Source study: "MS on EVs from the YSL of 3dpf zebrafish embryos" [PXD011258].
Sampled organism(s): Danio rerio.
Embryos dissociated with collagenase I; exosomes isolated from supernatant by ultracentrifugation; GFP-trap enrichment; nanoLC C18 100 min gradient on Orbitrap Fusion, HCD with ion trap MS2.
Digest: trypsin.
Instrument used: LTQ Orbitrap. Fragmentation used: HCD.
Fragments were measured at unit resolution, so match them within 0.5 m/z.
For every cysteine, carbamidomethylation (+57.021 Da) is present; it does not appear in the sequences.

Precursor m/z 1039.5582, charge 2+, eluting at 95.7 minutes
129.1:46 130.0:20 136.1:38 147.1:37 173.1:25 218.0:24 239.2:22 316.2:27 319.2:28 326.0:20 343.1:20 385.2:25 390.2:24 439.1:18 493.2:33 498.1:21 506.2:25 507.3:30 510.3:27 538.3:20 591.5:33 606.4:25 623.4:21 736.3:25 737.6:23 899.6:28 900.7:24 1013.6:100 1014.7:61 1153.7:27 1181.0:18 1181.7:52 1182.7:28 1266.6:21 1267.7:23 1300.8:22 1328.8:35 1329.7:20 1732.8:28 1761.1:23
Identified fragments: 147.1 (y1); 218.0 (y2); 319.2 (y3); 390.2 (y4); 510.3 (b4); 623.4 (b5); 736.3 (b6); 899.6 (b7); 1013.6 (b8); 1181.7 (b10); 591.5 (b10^2+); 1328.8 (b11); 129.1 (y1-H2O); 493.2 (b4-NH3); 606.4 (b5-NH3); 1153.7 (a10); 136.1 (imm Y); 1014.7 (b8 iso1); 1182.7 (b10 iso1); 1329.7 (b11 iso1)
ID: (+26)-VRVELLYNPAFCSLATAK
Estimated confidence: 40%
Alternative assignments: anything else (60%)